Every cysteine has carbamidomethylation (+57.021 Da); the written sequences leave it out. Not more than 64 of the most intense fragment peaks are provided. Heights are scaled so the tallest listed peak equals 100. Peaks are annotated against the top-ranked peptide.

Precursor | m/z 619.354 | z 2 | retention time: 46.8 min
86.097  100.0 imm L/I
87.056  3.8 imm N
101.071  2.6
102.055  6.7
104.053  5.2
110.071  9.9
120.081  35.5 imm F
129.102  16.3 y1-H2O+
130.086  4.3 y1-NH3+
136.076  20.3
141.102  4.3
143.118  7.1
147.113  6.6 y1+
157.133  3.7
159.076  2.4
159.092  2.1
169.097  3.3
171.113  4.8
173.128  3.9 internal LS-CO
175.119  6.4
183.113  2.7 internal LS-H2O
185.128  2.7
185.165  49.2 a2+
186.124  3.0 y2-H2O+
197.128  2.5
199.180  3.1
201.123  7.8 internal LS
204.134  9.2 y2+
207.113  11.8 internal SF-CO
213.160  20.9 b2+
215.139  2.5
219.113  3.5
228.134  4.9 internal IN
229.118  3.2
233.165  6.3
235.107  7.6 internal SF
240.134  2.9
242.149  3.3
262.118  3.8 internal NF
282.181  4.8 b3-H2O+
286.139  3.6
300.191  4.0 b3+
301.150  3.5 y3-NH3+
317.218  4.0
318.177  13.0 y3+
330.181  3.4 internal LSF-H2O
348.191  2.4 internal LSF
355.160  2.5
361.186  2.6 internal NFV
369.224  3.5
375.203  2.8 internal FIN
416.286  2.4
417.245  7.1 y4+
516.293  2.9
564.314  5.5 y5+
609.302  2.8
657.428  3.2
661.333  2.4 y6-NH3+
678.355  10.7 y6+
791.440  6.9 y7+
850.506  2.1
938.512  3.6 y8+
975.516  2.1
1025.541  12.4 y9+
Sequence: VLSFINFVNGK (very high)
Chemical formula: C59H92N14O15
Intensity explained: 73%
Bonds covered: 9 of 10
Neutral mass: 1236.693 Da

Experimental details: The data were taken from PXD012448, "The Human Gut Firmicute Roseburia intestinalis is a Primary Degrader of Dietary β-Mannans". Sample origin: Roseburia intestinalis L1-82. Sample details: strain: L1-82; genome: PRJNA30005; medium: YCFA with 0.5% glucose; time: mid-exponential phase. The sample was digested using trypsin. Fragmentation by HCD; spectra measured on Q Exactive.